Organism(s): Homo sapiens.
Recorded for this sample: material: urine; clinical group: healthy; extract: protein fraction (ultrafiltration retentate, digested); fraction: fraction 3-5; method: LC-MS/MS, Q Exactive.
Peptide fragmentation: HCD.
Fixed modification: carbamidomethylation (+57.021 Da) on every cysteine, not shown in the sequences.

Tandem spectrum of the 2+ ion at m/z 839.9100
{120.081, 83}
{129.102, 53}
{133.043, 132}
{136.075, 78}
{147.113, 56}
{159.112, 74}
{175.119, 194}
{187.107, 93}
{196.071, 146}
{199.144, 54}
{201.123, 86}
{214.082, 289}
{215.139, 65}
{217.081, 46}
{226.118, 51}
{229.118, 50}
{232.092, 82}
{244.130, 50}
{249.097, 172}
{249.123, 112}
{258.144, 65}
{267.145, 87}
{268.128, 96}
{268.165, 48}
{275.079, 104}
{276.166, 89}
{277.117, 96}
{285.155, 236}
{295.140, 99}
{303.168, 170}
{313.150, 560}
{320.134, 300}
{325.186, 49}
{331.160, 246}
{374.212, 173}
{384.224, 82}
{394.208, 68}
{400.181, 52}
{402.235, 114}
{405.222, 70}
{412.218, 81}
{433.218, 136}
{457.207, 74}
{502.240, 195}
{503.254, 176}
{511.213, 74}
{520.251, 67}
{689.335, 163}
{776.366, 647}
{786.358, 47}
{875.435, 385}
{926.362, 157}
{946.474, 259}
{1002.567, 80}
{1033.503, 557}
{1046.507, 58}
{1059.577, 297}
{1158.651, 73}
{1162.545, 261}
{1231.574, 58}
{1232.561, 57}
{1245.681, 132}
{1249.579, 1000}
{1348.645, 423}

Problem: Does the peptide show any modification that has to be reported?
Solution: No modification to report.

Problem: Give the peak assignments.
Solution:
  175.119 y1 +R
  374.212 y4 +AGA
  503.254 y5 +E
  689.335 y6 +W
  776.366 y7 +S
  875.435 y8 +V
  946.474 y9 +A
  1033.503 y10 +S
  1162.545 y11 +E
  1249.579 y12 +S
  1348.645 y13 +V
  232.092 b3 +GSS
  331.160 b4 +V
  1231.574 y12-H2O
  1232.561 y12-NH3
  214.082 b3-H2O
  313.150 b4-H2O
  412.218 b5-H2O
  786.358 b9-H2O
  159.112 internal SV-CO
  187.107 internal SV
  199.144 internal VV
  217.081 internal SE
  258.144 internal SAV

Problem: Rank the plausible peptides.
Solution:
* GSSVVSESAVSWEAGAR (high, 90%)

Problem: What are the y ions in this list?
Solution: y1, y4, y5, y6, y7, y8, y9, y10, y11, y12 and y13.

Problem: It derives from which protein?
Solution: Matrix remodeling-associated protein 8 (MXRA8, Q9BRK3), residues 33 to 49.

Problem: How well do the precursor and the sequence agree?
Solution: Expected m/z 839.9052; deviation +5.7 ppm.